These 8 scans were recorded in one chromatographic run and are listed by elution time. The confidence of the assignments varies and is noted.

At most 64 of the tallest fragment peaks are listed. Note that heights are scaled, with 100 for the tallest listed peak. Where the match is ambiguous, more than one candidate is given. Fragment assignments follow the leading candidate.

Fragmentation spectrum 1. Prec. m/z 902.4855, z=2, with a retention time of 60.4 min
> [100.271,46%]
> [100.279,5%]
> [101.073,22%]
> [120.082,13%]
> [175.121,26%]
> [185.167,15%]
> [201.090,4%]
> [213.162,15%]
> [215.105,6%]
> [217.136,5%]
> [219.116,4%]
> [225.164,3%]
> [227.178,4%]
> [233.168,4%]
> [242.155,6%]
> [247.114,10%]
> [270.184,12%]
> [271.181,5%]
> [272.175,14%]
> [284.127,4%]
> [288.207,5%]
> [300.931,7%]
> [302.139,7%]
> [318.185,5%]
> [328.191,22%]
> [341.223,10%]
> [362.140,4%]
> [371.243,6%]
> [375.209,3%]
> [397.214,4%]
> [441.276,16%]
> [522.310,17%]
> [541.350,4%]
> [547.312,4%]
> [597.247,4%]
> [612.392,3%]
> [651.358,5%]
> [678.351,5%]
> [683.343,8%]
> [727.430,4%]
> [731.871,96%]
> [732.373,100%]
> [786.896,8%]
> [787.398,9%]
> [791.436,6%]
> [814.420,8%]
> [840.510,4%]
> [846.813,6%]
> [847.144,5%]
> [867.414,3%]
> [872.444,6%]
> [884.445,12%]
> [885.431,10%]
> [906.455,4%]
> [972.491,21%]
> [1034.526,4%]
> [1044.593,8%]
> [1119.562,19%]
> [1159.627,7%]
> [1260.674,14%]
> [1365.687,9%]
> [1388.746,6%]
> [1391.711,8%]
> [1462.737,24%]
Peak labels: 175.12 y1; 288.21 y2; 547.31 y4; 678.35 y5; 791.44 y6; 1034.53 y8; 1365.69 y11; 683.34 y11++; 1462.74 y12; 731.87 y12++; 213.16 b2; 341.22 b3; 271.18 y2-NH3; 786.90 y13-H2O++; 185.17 a2; 101.07 imm(Q); 120.08 imm(F); 732.37 y12++ 13C; 787.40 y13-H2O++ 13C
Plausible peptides:
- VLQPPFSQDIMMQLR via the M+1 peak (99%)
Mods: none
Molecular formula: C80H131N21O22S2
Matched intensity: 50%

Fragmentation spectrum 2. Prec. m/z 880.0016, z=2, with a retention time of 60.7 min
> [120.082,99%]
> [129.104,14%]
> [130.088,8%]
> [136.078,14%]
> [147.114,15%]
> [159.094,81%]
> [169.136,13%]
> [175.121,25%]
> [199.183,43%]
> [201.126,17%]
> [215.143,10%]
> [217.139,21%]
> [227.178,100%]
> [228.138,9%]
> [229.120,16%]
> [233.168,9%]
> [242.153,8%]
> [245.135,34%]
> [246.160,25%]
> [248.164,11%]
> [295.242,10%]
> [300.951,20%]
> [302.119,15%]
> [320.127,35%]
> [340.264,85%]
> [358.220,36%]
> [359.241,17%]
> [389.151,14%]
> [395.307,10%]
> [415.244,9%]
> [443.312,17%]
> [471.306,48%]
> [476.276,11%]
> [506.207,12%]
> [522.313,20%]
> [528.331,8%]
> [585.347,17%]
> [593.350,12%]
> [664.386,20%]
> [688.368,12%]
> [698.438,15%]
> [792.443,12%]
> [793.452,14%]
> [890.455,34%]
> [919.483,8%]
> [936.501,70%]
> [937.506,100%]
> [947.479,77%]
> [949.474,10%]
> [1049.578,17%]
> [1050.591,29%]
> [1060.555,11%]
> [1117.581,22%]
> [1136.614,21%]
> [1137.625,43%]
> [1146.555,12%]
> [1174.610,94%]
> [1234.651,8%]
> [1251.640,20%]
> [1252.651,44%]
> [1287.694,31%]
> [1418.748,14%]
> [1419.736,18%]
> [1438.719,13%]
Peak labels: 147.11 y1; 248.16 y2; 476.28 y4; 890.46 y8; 947.48 y9; 1060.56 y10; 1117.58 y11; 1174.61 y12; 1287.69 y13; 1418.75 y14; 227.18 b2; 340.26 b3; 471.31 b4; 698.44 b7; 129.10 y1-H2O; 130.09 y1-NH3; 199.18 a2; 443.31 a4; 228.14 int IGG; 358.22 int IIM; 415.24 int IMIG
Plausible peptides:
- LIIMIGGLGPTTDDLTK via the M+1 peak (99%)
Mods: none
Molecular formula: C78H136N18O25S
Matched intensity: 41%

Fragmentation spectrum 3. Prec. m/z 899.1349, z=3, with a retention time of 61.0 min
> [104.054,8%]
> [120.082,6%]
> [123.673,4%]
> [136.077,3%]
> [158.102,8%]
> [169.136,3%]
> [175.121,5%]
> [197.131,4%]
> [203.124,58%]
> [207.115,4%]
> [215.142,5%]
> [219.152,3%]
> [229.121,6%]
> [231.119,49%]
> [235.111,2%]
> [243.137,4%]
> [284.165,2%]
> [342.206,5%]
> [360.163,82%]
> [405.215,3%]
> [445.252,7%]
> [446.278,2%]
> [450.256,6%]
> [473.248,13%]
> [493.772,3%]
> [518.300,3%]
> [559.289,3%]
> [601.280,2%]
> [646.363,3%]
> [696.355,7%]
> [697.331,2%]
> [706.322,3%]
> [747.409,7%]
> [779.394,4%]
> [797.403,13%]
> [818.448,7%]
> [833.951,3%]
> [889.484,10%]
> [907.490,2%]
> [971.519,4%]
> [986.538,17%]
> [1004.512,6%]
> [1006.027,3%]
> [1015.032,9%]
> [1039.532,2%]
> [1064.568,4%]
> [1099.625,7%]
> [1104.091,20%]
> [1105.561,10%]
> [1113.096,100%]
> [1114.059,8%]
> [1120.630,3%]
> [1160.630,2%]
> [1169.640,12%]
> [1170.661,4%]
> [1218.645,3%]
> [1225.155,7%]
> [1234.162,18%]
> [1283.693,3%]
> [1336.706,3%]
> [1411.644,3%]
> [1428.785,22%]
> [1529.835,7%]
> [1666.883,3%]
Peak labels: 175.12 y1; 446.28 y4; 450.26 y8++; 986.54 y9; 493.77 y9++; 1099.63 y10; 1170.66 y11; 235.11 b2; 1411.64 b14; 706.32 b14++; 207.12 a2; 120.08 imm(F); 136.08 imm(Y)
Plausible peptides:
- SFYDTFGGHASALGLAISPENLSALR via the M+1 peak (90%)
Mods: none
Molecular formula: C121H184N32O38
Matched intensity: 10%

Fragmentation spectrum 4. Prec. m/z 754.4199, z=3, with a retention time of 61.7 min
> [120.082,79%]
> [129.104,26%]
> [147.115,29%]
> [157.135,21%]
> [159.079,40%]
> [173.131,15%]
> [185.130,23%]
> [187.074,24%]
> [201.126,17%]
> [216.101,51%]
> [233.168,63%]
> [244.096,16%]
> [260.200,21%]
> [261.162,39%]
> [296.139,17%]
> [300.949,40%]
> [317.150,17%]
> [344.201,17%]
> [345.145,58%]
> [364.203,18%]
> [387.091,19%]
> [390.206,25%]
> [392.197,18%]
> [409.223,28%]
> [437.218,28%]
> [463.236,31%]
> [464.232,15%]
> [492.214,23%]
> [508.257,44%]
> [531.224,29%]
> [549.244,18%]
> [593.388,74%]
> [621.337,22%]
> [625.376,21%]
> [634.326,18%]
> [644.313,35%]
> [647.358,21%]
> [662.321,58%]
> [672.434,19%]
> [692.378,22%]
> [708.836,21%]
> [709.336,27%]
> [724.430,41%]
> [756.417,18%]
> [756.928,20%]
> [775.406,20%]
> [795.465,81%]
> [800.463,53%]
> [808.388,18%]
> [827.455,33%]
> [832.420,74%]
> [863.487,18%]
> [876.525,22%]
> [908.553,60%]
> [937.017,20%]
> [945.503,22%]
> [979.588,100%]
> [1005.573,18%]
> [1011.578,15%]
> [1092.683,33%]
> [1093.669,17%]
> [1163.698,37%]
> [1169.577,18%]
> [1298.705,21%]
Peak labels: nothing assigned
Plausible peptides: unknown

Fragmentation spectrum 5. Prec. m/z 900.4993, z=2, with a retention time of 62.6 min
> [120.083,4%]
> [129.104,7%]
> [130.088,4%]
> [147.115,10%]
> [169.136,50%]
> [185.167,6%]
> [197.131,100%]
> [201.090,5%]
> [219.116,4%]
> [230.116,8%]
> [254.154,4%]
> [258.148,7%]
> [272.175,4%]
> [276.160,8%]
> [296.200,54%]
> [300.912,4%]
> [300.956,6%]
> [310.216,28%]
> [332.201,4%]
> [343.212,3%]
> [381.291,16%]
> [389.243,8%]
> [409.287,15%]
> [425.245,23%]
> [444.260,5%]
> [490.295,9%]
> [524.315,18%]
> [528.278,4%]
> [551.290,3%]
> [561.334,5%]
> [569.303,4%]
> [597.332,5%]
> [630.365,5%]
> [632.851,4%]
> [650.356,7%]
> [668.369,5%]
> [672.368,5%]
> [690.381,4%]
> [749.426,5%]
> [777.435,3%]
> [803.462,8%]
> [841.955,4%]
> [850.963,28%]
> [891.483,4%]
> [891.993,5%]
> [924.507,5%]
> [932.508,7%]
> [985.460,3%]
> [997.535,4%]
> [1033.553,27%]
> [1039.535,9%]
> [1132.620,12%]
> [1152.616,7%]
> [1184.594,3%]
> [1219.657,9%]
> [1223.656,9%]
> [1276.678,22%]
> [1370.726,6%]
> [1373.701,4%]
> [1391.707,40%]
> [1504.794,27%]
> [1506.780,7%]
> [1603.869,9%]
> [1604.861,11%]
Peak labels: 147.12 y1; 276.16 y2; 389.24 y3; 490.30 y4; 561.33 y5; 690.38 y6; 803.46 y7; 932.51 y8; 1033.55 y9; 1132.62 y10; 1219.66 y11; 1276.68 y12; 1391.71 y13; 1504.79 y14; 1603.87 y15; 850.96 y16++; 197.13 b2; 296.20 b3; 409.29 b4; 524.32 b5; 668.37 b7; 997.54 b10; 129.10 y1-H2O; 130.09 y1-NH3; 258.15 y2-H2O; 672.37 y6-H2O; 1373.70 y13-H2O; 841.96 y16-H2O++; 650.36 b7-H2O; 749.43 b8-H2O; 169.14 a2; 381.29 a4; 201.09 int T[Formyl]A; 310.22 int PVI; 425.25 int PVID; 569.30 int PVIDGS; 1604.86 y15 13C
Plausible peptides:
- VPVIDGSVTELT[Formyl]ATLEK (90%)
Mods: formylation on T12
Molecular formula: C79H134N18O29
Matched intensity: 82%

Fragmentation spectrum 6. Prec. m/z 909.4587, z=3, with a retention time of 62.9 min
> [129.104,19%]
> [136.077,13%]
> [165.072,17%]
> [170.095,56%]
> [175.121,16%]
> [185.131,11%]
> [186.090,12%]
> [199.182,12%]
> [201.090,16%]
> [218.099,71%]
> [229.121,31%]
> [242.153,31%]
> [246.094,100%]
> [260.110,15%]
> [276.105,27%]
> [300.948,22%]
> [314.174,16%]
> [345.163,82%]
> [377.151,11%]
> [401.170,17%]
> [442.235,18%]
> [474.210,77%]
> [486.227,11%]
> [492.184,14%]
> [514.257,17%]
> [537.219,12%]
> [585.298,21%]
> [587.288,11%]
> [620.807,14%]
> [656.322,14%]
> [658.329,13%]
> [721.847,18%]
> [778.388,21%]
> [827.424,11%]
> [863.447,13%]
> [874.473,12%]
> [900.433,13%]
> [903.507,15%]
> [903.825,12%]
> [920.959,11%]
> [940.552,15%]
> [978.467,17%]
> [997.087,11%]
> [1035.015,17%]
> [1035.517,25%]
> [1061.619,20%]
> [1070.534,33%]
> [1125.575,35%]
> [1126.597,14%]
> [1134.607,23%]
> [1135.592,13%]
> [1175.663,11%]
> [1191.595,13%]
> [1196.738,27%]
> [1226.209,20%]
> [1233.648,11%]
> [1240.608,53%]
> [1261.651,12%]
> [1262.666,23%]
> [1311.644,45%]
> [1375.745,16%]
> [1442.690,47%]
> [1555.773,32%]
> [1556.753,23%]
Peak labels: 175.12 y1; 874.47 y7; 1125.58 y10; 1240.61 y11; 620.81 y11++; 1311.64 y12; 656.32 y12++; 1442.69 y13; 721.85 y13++; 1555.77 y14; 778.39 y14++; 863.45 y16++; 920.96 y17++; 978.47 y18++; 1035.02 y19++; 1070.53 y20++; 1191.60 y22++; 246.09 b2; 345.16 b3; 474.21 b4; 587.29 b5; 658.33 b6; 218.10 a2; 185.13 int IA; 229.12 int VE; 314.17 int EIA; 401.17 int DDAV; 486.23 int ENEI; 1035.52 y19++ 13C
Plausible peptides:
- NMVEIALDDAVIMAN[Deamidated]GGHTENEILR (99%)
Mods: deamidation on N15
Molecular formula: C114H188N32O41S2
Matched intensity: 58%

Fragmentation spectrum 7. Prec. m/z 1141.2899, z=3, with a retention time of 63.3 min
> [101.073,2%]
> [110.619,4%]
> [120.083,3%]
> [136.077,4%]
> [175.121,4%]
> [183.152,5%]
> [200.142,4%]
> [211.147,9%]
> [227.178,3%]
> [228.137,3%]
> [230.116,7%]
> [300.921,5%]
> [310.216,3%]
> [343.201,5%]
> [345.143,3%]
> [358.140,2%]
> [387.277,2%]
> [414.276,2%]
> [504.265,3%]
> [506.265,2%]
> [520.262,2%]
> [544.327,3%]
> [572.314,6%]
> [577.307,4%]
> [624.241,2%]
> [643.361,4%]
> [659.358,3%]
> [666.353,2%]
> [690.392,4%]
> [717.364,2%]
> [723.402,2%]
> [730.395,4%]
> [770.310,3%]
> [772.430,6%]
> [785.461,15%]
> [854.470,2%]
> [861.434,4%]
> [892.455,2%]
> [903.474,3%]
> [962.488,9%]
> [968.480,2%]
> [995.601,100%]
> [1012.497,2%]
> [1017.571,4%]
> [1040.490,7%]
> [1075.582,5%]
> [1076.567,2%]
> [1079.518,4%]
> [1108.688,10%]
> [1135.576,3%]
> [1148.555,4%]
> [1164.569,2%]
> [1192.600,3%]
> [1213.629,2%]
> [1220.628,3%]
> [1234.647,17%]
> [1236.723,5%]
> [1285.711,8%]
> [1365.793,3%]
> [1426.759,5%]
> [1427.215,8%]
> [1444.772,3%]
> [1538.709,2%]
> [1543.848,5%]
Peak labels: 175.12 y1; 387.28 y3; 785.46 y7; 995.60 y9; 1108.69 y10; 1365.79 y12; 230.12 b2; 343.20 b3; 506.27 b4; 577.31 b5; 690.39 b6; 892.46 b8; 1135.58 b10; 1234.65 b11; 666.35 b12++; 1444.77 b13; 1543.85 b14; 772.43 b14++; 903.47 b16++; 1213.63 b21++; 183.15 int PL-CO; 211.15 int PL; 310.22 int VPL; 345.14 int SEQ; 572.31 int PLVFD; 101.07 imm(Q); 120.08 imm(F); 136.08 imm(Y)
Plausible peptides:
- TQLYAISDKDVPLVFDYSEQIPLPATEIVR via the M+1 peak (99%)
Mods: none
Molecular formula: C157H246N36O49
Matched intensity: 64%

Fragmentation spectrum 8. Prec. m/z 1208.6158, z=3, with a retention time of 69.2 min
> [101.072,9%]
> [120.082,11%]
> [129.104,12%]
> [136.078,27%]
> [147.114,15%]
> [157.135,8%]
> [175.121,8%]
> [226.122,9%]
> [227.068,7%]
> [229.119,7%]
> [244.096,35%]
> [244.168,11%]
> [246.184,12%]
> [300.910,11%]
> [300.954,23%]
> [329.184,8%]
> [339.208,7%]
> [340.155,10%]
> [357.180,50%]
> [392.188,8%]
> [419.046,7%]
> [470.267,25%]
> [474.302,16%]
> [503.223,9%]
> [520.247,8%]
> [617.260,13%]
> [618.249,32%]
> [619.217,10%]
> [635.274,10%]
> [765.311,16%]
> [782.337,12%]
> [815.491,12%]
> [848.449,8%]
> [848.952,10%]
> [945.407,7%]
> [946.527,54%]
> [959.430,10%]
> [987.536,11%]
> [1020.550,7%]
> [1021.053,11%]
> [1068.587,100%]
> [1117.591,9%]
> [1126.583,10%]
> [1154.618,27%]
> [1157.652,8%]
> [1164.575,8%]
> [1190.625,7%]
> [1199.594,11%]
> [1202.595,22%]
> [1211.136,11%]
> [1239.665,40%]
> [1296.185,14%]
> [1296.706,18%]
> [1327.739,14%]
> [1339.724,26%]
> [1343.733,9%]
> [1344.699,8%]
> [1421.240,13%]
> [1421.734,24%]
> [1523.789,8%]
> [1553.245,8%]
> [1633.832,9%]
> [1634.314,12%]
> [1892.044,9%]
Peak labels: 147.11 y1; 246.18 y2; 474.30 y4; 815.49 y7; 987.54 y9; 1157.65 y11; 1327.74 y13; 848.45 y17++; 1892.04 y19; 946.53 y19++; 1068.59 y21++; 1154.62 y23++; 1211.14 y24++; 1239.67 y25++; 1296.19 y26++; 1339.72 y27++; 1421.24 y28++; 1633.83 y31++; 244.10 b2; 357.18 b3; 520.25 b4; 635.27 b5; 782.34 b6; 945.41 b7; 129.10 y1-H2O; 1117.59 y22-NH3++; 227.07 b2-NH3; 340.16 b3-NH3; 503.22 b4-NH3; 617.26 b5-H2O; 618.25 b5-NH3; 765.31 b6-NH3; 101.07 a1; 329.18 a3; 1202.60 precursor-NH3+++; 229.12 int DI; 392.19 int DIY; 120.08 imm(F); 136.08 imm(Y); 848.95 y17++ 13C; 1421.73 y28++ 13C
Plausible peptides:
- QDIYDFYSLGLGDPFPVSGSHGLGLGDLLDEVVK via the M+1 peak (99%)
Mods: none
Molecular formula: C166H248N38O53
Matched intensity: 76%

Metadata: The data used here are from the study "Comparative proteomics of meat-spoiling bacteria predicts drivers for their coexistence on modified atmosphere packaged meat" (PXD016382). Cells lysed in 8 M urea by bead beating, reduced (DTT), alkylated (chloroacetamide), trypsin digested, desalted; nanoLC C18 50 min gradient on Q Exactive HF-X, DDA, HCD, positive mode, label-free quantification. Experimental condition: material: bacterial cells; medium: meat simulation medium; time: exponential growth phase. The digesting enzyme was trypsin. Data were collected with HCD fragmentation on Q Exactive HF-X.